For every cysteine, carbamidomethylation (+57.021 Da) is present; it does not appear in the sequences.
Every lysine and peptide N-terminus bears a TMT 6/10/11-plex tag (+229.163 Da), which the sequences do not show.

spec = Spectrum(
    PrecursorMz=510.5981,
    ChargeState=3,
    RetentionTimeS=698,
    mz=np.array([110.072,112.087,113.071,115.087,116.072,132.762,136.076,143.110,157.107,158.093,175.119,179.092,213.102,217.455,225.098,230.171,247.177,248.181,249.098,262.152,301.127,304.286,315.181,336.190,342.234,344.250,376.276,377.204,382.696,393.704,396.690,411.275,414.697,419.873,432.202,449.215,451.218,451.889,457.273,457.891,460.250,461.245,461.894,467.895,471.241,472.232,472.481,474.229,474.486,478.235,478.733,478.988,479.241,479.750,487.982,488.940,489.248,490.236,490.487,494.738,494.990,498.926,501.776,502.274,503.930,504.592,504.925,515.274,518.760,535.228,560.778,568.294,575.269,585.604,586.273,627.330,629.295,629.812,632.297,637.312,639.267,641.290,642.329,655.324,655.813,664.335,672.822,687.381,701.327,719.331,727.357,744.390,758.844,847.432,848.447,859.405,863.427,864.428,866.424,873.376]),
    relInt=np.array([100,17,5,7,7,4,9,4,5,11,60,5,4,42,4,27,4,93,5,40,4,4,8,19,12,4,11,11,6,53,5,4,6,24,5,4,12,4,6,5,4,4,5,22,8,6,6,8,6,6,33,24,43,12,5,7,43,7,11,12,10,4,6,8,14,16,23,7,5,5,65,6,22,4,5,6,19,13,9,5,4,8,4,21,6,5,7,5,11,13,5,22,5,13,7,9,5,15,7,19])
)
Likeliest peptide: RGADDDRGPWR, very likely, 90%
Modified residues: only the fixed ones; Molecular formula: C61[13C]4H101N22[15N]O20; Monoisotopic mass: 1528.7698 Da; Matched intensity: 21%; Cleavages seen: 5 of 10; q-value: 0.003; Protein's organism: Rattus norvegicus
Peaks accounted for: 112.09 immonium R-NH3 | 157.11 y1-H2O | 158.09 y1-NH3 | 175.12 y1 | 230.17 tag ion | 315.18 b4++ | 336.19 y5++ | 393.70 y6++ | 451.22 y7++ | 504.59 precursor-H2O+++ | 504.93 precursor-NH3+++ | 515.27 y4 | 727.36 b5-NH3 | 744.39 b5 | 859.41 b6

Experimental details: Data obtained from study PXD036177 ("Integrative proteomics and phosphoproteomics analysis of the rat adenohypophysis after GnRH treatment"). The material is from Rattus norvegicus. Sample conditions: material: adenohypophysis; multiplexed conditions: negative control and GnRH (gonadorelin) treated. Digestion of the proteins employed trypsin. Fragmentation: HCD; instrument: Q Exactive HF.